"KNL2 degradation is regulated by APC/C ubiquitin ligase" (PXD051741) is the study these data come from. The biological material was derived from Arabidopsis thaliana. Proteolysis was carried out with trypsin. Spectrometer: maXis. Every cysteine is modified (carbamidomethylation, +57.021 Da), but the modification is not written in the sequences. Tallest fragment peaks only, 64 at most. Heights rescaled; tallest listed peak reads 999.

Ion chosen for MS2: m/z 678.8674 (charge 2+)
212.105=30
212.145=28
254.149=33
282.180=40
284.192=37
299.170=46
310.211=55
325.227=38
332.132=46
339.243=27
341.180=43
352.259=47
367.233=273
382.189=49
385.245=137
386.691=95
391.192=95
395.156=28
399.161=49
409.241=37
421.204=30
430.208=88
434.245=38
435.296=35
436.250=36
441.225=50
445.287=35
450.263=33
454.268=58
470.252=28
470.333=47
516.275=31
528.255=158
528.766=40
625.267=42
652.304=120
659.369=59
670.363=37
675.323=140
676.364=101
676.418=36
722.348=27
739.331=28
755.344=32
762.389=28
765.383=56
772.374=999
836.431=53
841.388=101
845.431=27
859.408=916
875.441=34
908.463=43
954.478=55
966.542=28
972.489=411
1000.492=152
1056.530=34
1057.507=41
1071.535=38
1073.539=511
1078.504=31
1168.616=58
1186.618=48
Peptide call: GLLTLSPFHSER
Reliability: 99%
Theoretical neutral mass: 1355.7197 Da | Share of listed intensity explained: 70% | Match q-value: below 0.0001 | Species: Arabidopsis thaliana | Observed mass: 1355.720 Da | Residues the ladder does not order: G1-L2, S10-R12
Interpreted peaks: y3 at 391.192 | y4 at 528.255 | y5 at 675.323 | y6 at 772.374 | y6²⁺ at 386.691 | y7 at 859.408 | y7²⁺ at 430.208 | y8 at 972.489 | y9 at 1073.539 | y10 at 1186.618 | b3 at 284.192 | b4 at 385.245 | b9 at 966.542 | y6-NH3 at 755.344 | y7-H2O at 841.388 | y7-H2O²⁺ at 421.204 | y8-H2O at 954.478 | y9-NH3²⁺ at 528.766 | y10-H2O at 1168.616 | b4-H2O at 367.233 | precursor-NH3²⁺ at 670.363 | int(PFH) at 382.189